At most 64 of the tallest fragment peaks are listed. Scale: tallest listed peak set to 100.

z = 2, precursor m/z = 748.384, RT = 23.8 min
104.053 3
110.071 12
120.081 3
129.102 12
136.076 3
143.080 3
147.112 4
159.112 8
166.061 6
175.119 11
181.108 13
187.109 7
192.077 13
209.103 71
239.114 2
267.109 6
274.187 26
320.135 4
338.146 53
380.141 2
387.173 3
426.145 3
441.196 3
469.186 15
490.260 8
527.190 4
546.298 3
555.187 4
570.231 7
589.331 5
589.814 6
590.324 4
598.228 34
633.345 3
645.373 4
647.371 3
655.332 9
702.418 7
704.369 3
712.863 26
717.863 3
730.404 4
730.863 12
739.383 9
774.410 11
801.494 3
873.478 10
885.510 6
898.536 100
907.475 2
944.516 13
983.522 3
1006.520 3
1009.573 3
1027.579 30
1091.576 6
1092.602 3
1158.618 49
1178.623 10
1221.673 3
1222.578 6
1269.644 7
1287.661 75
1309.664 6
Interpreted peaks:
104.053,imm(M)
110.071,imm(H)
159.112,int(VS-28)
175.119,y1
181.108,a2
187.109,int(VS)
209.103,b2
239.114,int(HE-28)
267.109,int(HE)
274.187,y2
320.135,b3-18
338.146,b3
469.186,b4
490.260,y4
527.190,int(HEME)
570.231,a5
589.331,y5
598.228,b5
702.418,y6
712.863,y12^2
739.383,parent-18^2
898.536,y8
1009.573,y9-18
1027.579,y9
1158.618,y10
1222.578,b11
1269.644,y11-18
1287.661,y11
Match: AHEMEPVLVSEVR (confidence 99%)
Theoretical neutral mass: 1494.7501 Da; Matched intensity: 76%; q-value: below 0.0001

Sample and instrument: The sample was prepared from Akkermansia muciniphila ATCC BAA-835. Sample conditions: strain: MucT (ATCC BAA-835); material: cells; medium: basal medium; treatment: vehicle control; time: 12 h. The enzyme used for digestion was trypsin. The measurements used Orbitrap Exploris 480 as the mass spectrometer and HCD for fragmentation.